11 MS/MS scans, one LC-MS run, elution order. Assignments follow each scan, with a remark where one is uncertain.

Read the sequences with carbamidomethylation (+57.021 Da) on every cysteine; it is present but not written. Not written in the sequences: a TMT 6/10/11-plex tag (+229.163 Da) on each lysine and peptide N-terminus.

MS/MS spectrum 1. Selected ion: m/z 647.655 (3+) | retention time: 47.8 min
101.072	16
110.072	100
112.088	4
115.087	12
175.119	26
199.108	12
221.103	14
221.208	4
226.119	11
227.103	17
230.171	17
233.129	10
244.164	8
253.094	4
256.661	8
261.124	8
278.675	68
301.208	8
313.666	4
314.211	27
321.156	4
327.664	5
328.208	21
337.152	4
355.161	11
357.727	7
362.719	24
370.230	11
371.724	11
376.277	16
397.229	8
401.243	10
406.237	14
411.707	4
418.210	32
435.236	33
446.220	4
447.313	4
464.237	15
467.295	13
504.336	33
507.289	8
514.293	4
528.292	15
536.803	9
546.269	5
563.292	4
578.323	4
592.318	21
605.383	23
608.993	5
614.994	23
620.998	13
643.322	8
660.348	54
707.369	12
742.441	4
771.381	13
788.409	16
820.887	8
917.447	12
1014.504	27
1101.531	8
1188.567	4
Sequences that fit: {"RTS[Phospho]VSSPEQPQPYR": "strong"}
Molecular formula: C77[13C]4H131N23[15N]O29P
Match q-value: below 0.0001
Observed mass: 1939.943 Da
Fragment matches: 175.119 is y1+ | 435.236 is y3+ | 563.292 is y4+ | 660.348 is y5+ | 788.409 is y6+ | 917.447 is y7+ | 1014.504 is y8+ | 1101.531 is y9+ | 1188.567 is y10+ | 244.164 is b2++ | 327.664 is b3++ | 321.156 is y2-NH3+ | 418.210 is y3-NH3+ | 546.269 is y4-NH3+ | 643.322 is y5-NH3+ | 771.381 is y6-NH3+ | 278.675 is b3-H3PO4++ | 328.208 is b4-H3PO4++ | 742.441 is b5-H3PO4+ | 371.724 is b5-H3PO4++ | 411.707 is b5-H2O++ | 528.292 is b8-H3PO4++ | 592.318 is b9-H3PO4++ | 614.994 is prec-H3PO4+++ | 199.108 is internal PE-CO | 226.119 is internal QP | 227.103 is internal PE | 233.129 is internal PY-CO | 261.124 is internal PY | 337.152 is internal PEQ-H2O | 355.161 is internal PEQ | 101.072 is immonium Q | 112.088 is immonium R-NH3 | 230.171 is whole tag

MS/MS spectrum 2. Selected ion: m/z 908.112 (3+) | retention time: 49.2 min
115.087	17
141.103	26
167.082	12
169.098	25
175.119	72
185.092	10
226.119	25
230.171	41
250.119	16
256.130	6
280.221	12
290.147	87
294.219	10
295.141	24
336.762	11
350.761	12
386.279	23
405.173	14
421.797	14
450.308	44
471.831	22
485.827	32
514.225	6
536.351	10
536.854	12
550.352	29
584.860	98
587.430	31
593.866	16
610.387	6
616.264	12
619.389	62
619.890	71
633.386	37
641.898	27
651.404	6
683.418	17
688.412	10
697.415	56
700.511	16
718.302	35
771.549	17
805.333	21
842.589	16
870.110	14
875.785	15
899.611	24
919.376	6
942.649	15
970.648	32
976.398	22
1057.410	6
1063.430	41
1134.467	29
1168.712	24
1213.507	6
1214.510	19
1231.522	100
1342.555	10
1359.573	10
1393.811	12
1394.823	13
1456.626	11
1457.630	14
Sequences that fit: {"KLAAGAES[Phospho]PQPASGNSPSEDDR": "very strong"}
Molecular formula: C104[13C]8H183N30[15N]2O44P
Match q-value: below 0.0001
Protein: Protein kinase C epsilon type (Prkce, P16054)
Observed mass: 2721.314 Da
Fragment matches: 175.119 is y1+ | 290.147 is y2+ | 405.173 is y3+ | 718.302 is y6+ | 805.333 is y7+ | 919.376 is y8+ | 976.398 is y9+ | 1063.430 is y10+ | 1134.467 is y11+ | 1231.522 is y12+ | 616.264 is y12++ | 1359.573 is y13+ | 1456.626 is y14+ | 587.430 is b1+ | 294.219 is b1++ | 700.511 is b2+ | 350.761 is b2++ | 771.549 is b3+ | 386.279 is b3++ | 842.589 is b4+ | 421.797 is b4++ | 899.611 is b5+ | 450.308 is b5++ | 970.648 is b6+ | 485.827 is b6++ | 550.352 is b7++ | 1213.507 is y12-H2O+ | 1342.555 is y13-NH3+ | 1168.712 is b8-H3PO4+ | 584.860 is b8-H3PO4++ | 633.386 is b9-H3PO4++ | 697.415 is b10-H3PO4++ | 942.649 is a6+ | 141.103 is internal PA-CO | 167.082 is internal SP-H2O | 169.098 is internal PA | 185.092 is internal SP | 226.119 is internal PQ | 256.130 is internal PAS | 514.225 is internal PASGNS | 230.171 is whole tag | 1457.630 is y14+ M+1

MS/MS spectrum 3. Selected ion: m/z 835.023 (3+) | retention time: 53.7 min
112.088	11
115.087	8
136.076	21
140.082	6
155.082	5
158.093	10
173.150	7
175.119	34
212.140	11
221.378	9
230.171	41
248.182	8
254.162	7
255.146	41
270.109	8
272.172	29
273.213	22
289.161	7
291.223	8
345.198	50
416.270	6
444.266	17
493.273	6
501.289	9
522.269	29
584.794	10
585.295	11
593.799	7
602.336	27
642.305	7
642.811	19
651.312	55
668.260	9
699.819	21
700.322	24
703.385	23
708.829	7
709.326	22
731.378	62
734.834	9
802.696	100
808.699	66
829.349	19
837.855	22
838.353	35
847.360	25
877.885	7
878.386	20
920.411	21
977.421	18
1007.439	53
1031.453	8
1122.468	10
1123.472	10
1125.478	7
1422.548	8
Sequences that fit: {"DVGTEPRS[Phospho]DDDSPGDESYPR": "very strong"}
Molecular formula: C96[13C]4H153N27[15N]O45P
Protein: Lysosomal-trafficking regulator (Lyst, P97412)
Observed mass: 2502.047 Da
Fragment matches: 175.119 is y1+ | 272.172 is y2+ | 522.269 is y4+ | 651.312 is y5+ | 920.411 is y8+ | 1007.439 is y9+ | 1122.468 is y10+ | 345.198 is b1+ | 444.266 is b2+ | 501.289 is b3+ | 602.336 is b4+ | 731.378 is b5+ | 158.093 is y1-NH3+ | 254.162 is y2-H2O+ | 255.146 is y2-NH3+ | 668.260 is y12-NH3++ | 837.855 is y15-H3PO4++ | 584.794 is b9-H3PO4++ | 642.305 is b10-H3PO4++ | 699.819 is b11-H3PO4++ | 877.885 is b15-H3PO4++ | 416.270 is a2+ | 703.385 is a5+ | 829.349 is prec-NH3+++ | 155.082 is internal PG | 270.109 is internal PGD | 112.088 is immonium R-NH3 | 136.076 is immonium Y | 230.171 is whole tag | 585.295 is b9-H3PO4++ M+1 | 700.322 is b11-H3PO4++ M+1 | 838.353 is y15-H3PO4++ M+1 | 1123.472 is y10+ M+1

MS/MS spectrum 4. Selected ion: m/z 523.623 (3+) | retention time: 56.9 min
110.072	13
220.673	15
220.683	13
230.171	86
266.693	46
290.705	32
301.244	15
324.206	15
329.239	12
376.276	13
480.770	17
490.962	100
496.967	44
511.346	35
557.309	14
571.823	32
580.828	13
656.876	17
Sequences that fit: {"VIS[Phospho]PSEDRK": "very strong"}
Molecular formula: C59[13C]8H116N15[15N]2O23P
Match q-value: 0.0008
Protein: Protein kinase C alpha type (Prkca, P20444)
Observed mass: 1567.847 Da
Fragment matches: 376.276 is y1+ | 266.693 is y2++ | 324.206 is y3++ | 480.770 is y6++ | 329.239 is b1+ | 571.823 is y8-H3PO4++ | 511.346 is b3-H3PO4+ | 301.244 is a1+ | 490.962 is prec-H3PO4+++ | 230.171 is whole tag

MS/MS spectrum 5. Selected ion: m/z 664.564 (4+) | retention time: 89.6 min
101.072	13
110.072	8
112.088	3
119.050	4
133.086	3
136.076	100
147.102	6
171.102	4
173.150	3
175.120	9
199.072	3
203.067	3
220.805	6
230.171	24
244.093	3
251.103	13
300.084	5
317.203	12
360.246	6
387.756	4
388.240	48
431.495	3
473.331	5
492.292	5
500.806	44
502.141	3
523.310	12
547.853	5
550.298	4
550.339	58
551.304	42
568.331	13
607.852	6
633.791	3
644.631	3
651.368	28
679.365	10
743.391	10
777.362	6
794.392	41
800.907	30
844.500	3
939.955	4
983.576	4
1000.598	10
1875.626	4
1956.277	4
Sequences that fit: {"SAYQDYDS[Phospho]DSDVPEELKR": "strong"}
Molecular formula: C105[13C]8H174N25[15N]2O44P
Protein: Syndetin (Vps50, Q8CI71)
Observed mass: 2654.227 Da
Fragment matches: 175.120 is y1+ | 387.756 is y4++ | 1000.598 is y6+ | 500.806 is y6++ | 550.339 is y7++ | 607.852 is y8++ | 651.368 is y9++ | 317.203 is b1+ | 388.240 is b2+ | 551.304 is b3+ | 679.365 is b4+ | 794.392 is b5+ | 983.576 is y6-NH3+ | 492.292 is y6-NH3++ | 743.391 is y11-H3PO4++ | 800.907 is y12-H3PO4++ | 939.955 is y14-H3PO4++ | 777.362 is b5-NH3+ | 360.246 is a2+ | 523.310 is a3+ | 203.067 is internal DS | 244.093 is internal QD | 101.072 is immonium Q | 112.088 is immonium R-NH3 | 136.076 is immonium Y | 230.171 is whole tag

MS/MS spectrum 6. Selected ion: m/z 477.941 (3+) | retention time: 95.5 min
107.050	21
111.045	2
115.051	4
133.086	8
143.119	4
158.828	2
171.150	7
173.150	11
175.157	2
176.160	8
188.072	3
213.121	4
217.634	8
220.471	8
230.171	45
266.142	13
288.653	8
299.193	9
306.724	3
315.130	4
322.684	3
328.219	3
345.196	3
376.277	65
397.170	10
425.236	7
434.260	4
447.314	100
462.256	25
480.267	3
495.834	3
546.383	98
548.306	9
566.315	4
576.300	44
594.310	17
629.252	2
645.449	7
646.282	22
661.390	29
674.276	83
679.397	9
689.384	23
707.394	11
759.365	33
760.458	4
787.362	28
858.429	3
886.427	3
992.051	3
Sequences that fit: {"S[Phospho]YNLVVAK": "very strong"}
Molecular formula: C57[13C]8H109N12[15N]2O19P
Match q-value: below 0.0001
Protein: Band 4.1-like protein 2 (Epb41l2, O70318)
Observed mass: 1430.801 Da
Fragment matches: 376.277 is y1+ | 447.314 is y2+ | 546.383 is y3+ | 645.449 is y4+ | 397.170 is b1+ | 674.276 is b3+ | 787.362 is b4+ | 886.427 is b5+ | 462.256 is b2-H3PO4+ | 576.300 is b3-H3PO4+ | 689.384 is b4-H3PO4+ | 646.282 is a3+ | 759.365 is a4+ | 858.429 is a5+ | 230.171 is whole tag

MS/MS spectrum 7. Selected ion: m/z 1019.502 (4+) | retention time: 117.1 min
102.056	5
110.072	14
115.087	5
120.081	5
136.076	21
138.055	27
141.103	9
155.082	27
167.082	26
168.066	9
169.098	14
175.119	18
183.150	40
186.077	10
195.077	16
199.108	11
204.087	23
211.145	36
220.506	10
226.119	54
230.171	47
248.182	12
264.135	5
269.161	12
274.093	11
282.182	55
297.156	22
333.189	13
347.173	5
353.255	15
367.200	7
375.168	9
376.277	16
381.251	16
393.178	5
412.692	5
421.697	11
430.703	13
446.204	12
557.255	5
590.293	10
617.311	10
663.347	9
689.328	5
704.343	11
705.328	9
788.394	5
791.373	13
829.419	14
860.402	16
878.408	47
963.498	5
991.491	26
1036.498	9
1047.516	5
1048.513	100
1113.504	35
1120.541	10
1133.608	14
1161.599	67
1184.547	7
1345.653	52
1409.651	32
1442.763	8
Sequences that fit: {"ENSGSSSIGIPIAVPTPS[Phospho]PPTAGPAAPGAAPGSQYGTM[Oxidation]TR": "weak", "ENSGSSSIGIPIAVPT[Phospho]PSPPTAGPAAPGAAPGSQYGTM[Oxidation]TR": "weak"}
Observed mass: 4073.979 Da
Fragment matches under the best match: 175.119 is y1+ | 1113.504 is y10+ | 557.255 is y10++ | 1184.547 is y11+ | 1409.651 is y14+ | 705.328 is y14++ | 1036.498 is y22++ | 617.311 is b4+ | 704.343 is b5+ | 791.373 is b6+ | 878.408 is b7+ | 991.491 is b8+ | 1048.513 is b9+ | 1161.599 is b10+ | 1442.763 is b13+ | 1120.541 is y11-CH4SO+ | 1345.653 is y14-CH4SO+ | 860.402 is b7-H2O+ | 963.498 is a8+ | 1133.608 is a10+ | 226.119 is internal AGP | 282.182 is internal PIA | 297.156 is internal AGPA | 367.200 is internal PPTA | 381.251 is internal IGIP | 102.056 is immonium E | 136.076 is immonium Y | 230.171 is whole tag

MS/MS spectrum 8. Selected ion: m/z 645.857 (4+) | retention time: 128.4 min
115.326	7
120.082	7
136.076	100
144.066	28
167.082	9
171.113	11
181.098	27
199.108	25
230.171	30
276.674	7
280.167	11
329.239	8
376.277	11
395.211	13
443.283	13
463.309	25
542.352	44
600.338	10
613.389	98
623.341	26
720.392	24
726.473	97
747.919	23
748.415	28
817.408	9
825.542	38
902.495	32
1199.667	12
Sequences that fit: {"VNVALVYPPTPTVIS[Phospho]PCSK": "very strong"}
Molecular formula: C109[13C]8H193N24[15N]2O34PS
Protein: Malignant fibrous histiocytoma-amplified sequence 1 homolog (Mfhas1, Q3V1N1)
Observed mass: 2579.399 Da
Fragment matches: 376.277 is y1+ | 463.309 is y2+ | 623.341 is y3+ | 720.392 is y4+ | 329.239 is b1+ | 443.283 is b2+ | 542.352 is b3+ | 613.389 is b4+ | 726.473 is b5+ | 825.542 is b6+ | 395.211 is y5-H3PO4++ | 902.495 is y6-H3PO4+ | 1199.667 is y9-H3PO4+ | 600.338 is y9-H3PO4++ | 747.919 is y12-H3PO4++ | 171.113 is internal VA | 181.098 is internal PT-H2O | 199.108 is internal PT | 136.076 is immonium Y | 230.171 is whole tag | 748.415 is y12-H3PO4++ M+1

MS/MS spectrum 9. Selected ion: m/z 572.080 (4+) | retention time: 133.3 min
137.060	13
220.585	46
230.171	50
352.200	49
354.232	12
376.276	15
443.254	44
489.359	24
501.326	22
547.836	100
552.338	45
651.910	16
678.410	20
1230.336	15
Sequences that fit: {"STERLS[Phospho]PLMKDIK": "strong"}
Molecular formula: C89[13C]12H177N21[15N]3O30PS
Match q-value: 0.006
Protein: Leucine-rich repeat-containing protein 7 (Lrrc7, Q80TE7)
Observed mass: 2284.291 Da
Fragment matches: 376.276 is y1+ | 489.359 is y2+ | 651.910 is y7++ | 352.200 is b4++ | 443.254 is b6-H3PO4++ | 230.171 is whole tag

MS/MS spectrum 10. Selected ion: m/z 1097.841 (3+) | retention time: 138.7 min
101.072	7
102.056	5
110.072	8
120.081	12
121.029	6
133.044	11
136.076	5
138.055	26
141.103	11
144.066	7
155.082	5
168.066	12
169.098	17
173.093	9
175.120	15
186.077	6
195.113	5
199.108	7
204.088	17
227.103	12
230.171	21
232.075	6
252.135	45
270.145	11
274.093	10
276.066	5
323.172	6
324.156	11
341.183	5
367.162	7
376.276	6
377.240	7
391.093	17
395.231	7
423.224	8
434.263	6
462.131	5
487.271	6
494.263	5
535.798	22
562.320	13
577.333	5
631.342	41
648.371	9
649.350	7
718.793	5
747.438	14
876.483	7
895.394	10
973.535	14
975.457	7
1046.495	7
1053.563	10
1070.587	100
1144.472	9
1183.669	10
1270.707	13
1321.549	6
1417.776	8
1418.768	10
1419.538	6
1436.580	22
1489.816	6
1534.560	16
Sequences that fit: {"FGQS[Phospho]PSCACDDPATAFSLPPEVATSTLR": "moderate", "FGQSPS[Phospho]CACDDPATAFSLPPEVATSTLR": "very weak"}
Protein: XK-related protein 4 (Xkr4, Q5GH67)
Observed mass: 3290.501 Da
Fragment matches under the best match: 175.120 is y1+ | 577.333 is y5+ | 648.371 is y6+ | 747.438 is y7+ | 876.483 is y8+ | 973.535 is y9+ | 487.271 is y9++ | 1070.587 is y10+ | 535.798 is y10++ | 1183.669 is y11+ | 1270.707 is y12+ | 1417.776 is y13+ | 377.240 is b1+ | 434.263 is b2+ | 562.320 is b3+ | 1144.472 is b8+ | 1419.538 is b10+ | 1534.560 is b11+ | 1053.563 is y10-NH3+ | 631.342 is b4-H3PO4+ | 895.394 is b6-H2O+ | 975.457 is b7-H3PO4+ | 1046.495 is b8-H3PO4+ | 1321.549 is b10-H3PO4+ | 1436.580 is b11-H3PO4+ | 141.103 is internal PA-CO | 155.082 is internal AT-H2O | 169.098 is internal PA | 173.093 is internal AT | 195.113 is internal PP | 199.108 is internal PE-CO | 227.103 is internal PE | 232.075 is internal CA | 252.135 is internal PAT-H2O | 270.145 is internal PAT | 276.066 is internal CD | 324.156 is internal PPE | 341.183 is internal PATA | 391.093 is internal CDD | 395.231 is internal SLPP | 423.224 is internal PPEV | 462.131 is internal ACDD | 494.263 is internal PPEVA | 101.072 is immonium Q | 102.056 is immonium E | 120.081 is immonium F | 133.044 is immonium C(cam) | 230.171 is whole tag | 1418.768 is y13+ M+1

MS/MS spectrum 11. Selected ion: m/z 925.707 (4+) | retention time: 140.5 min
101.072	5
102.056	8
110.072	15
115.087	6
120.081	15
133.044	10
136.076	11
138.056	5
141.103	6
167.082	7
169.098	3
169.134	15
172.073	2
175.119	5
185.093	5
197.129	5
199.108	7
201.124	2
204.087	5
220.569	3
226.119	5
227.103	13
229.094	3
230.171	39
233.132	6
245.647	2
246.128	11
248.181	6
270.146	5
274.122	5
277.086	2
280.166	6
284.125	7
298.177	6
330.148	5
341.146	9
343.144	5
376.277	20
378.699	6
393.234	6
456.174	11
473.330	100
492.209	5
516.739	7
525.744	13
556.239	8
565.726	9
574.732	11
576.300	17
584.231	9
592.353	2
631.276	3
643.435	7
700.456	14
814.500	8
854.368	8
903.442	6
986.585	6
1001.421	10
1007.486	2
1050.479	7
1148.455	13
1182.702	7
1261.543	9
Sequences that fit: {"NYS[Phospho]PTEM[Oxidation]ICISSLLPEGGDGAPVTANGGLPK": "strong"}
Molecular formula: C151[13C]8H258N37[15N]2O55PS2
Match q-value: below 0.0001
Protein: P-selectin glycoprotein ligand 1 (Selplg, Q62170)
Observed mass: 3698.799 Da
Fragment matches: 376.277 is y1+ | 473.330 is y2+ | 643.435 is y4+ | 700.456 is y5+ | 814.500 is y6+ | 986.585 is y8+ | 1182.702 is y10+ | 1001.421 is b6+ | 1148.455 is b7+ | 1261.543 is b8+ | 576.300 is b3-H3PO4+ | 854.368 is b5-H2O+ | 903.442 is b6-H3PO4+ | 1050.479 is b7-H3PO4+ | 141.103 is internal AP-CO | 169.098 is internal AP | 169.134 is internal PV-CO | 172.073 is internal NG | 197.129 is internal PV | 199.108 is internal PT | 201.124 is internal IS | 226.119 is internal GAP | 227.103 is internal PE | 229.094 is internal NGG | 246.128 is internal IC-CO | 274.122 is internal IC | 277.086 is internal EM[Oxidation] | 280.166 is internal PVT-H2O | 284.125 is internal PEG | 298.177 is internal PVT | 341.146 is internal PEGG | 456.174 is internal PEGGD | 102.056 is immonium E | 133.044 is immonium C(cam) | 136.076 is immonium Y | 230.171 is whole tag

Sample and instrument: Taxonomy: Mus musculus. The sample: method: TMT labelled, phosphopeptide enrichment, LC-MS/MS. Proteins were digested with trypsin. Peptide fragmentation: HCD.